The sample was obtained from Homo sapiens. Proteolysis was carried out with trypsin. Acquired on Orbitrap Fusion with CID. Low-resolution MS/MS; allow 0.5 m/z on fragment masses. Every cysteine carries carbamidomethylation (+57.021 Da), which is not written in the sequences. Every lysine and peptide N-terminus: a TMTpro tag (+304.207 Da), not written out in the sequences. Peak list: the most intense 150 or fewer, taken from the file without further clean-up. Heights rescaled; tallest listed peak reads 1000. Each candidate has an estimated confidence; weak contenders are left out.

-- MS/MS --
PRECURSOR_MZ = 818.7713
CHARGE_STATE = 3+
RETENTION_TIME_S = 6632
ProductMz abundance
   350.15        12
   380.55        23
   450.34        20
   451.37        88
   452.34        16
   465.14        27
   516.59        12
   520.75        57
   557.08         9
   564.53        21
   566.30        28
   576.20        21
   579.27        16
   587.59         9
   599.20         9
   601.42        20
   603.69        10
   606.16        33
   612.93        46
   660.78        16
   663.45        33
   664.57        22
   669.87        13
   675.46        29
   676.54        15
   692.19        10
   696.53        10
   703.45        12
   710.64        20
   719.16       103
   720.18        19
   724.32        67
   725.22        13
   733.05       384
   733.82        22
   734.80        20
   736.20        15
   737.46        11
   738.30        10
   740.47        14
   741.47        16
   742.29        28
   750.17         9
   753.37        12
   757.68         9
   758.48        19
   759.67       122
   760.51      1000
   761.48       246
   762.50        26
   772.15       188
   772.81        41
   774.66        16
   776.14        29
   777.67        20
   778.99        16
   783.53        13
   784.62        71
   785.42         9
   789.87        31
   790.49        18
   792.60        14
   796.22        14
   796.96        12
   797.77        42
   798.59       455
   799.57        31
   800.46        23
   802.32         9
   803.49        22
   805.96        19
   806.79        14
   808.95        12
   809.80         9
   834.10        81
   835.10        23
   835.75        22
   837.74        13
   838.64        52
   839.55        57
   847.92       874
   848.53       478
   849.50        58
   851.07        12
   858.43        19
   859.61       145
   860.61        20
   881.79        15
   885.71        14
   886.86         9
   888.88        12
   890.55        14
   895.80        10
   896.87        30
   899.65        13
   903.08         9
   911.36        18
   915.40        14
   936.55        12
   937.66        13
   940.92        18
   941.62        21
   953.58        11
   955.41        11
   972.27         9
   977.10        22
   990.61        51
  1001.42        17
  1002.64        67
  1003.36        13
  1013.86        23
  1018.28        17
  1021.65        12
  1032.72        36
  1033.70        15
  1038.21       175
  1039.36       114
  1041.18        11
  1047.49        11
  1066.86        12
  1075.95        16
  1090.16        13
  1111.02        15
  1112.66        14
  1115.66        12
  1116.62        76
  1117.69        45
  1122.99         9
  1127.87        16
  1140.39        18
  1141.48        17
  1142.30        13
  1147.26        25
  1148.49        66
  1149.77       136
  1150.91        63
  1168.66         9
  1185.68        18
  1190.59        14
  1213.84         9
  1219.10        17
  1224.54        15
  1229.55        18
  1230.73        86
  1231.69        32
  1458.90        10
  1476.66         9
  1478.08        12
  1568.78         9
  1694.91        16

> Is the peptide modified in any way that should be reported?
No, there is none to report.

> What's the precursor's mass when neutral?
Neutral mass: 2453.292 Da; formula: (m/z − 1.00728) × 3.

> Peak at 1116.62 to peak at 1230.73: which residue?
gap=114.11; residue=asparagine (N); residue mass=114.04

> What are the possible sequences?
SIAVYYDNPHMVPPDK - 0.99

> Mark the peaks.
- y1, 451.37
- y1+i, 452.34
- y7^2, 564.53
- y2, 566.30
- y8^2, 612.93
- y3, 663.45
- b4, 675.46
- b4+i, 676.54
- y10-NH3^2, 719.16
- b10^2, 733.05
- y4, 760.51
- y4+i, 761.48
- b11^2, 798.59
- b5, 838.64
- b12^2, 847.92
- y5, 859.61
- y5+i, 860.61
- y6, 990.61
- b15^2, 1002.64
- b7, 1116.62
- b7+i, 1117.69
- b8, 1230.73
- b8+i, 1231.69

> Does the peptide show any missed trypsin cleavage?
Count: 0.

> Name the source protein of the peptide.
Testis-expressed protein 264 (TEX264, Q9Y6I9), residues 76 to 91.

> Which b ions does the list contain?
b4, b5, b7, b8, b10, b11, b12 and b15.